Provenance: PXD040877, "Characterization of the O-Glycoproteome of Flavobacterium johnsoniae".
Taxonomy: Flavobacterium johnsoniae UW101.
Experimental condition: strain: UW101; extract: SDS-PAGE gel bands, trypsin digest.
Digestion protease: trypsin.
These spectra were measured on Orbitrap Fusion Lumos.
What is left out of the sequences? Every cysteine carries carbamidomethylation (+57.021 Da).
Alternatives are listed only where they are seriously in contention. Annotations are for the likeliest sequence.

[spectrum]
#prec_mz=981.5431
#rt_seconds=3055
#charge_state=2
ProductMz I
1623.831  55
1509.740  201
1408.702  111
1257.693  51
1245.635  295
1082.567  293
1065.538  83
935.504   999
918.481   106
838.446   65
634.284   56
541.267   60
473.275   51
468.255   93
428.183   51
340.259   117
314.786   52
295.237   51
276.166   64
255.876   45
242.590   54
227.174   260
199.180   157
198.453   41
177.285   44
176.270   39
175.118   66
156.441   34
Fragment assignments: y1 +R (175.118) | y9 (838.446) | y10 +P (935.504) | y10^2 (468.255) | y11 +F (1082.567) | y12 +Y (1245.635) | y13 +Y (1408.702) | y14 +T (1509.740) | b2 +LL (227.174) | b3 +I (340.259) | y10-17 (918.481) | y11-17 (1065.538) | a2 (199.180) | int. TYY (428.183) | int. ITYY (541.267)
Match: LLIITYYFPPAGGPGVQR
Est. probability: 0.99
Modifications: none
Chemical formula: C95H144N22O23
Mass error: -3.0 ppm
Backbone bonds with an ion: 9 of 17
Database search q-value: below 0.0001
Protein match: Alpha-glycosyltransferase-like protein Glycosyltransferase family 4 (Fjoh_2425, A5FH65)
Protein positions: 6-23
Stretches of unproven order: P10-Q17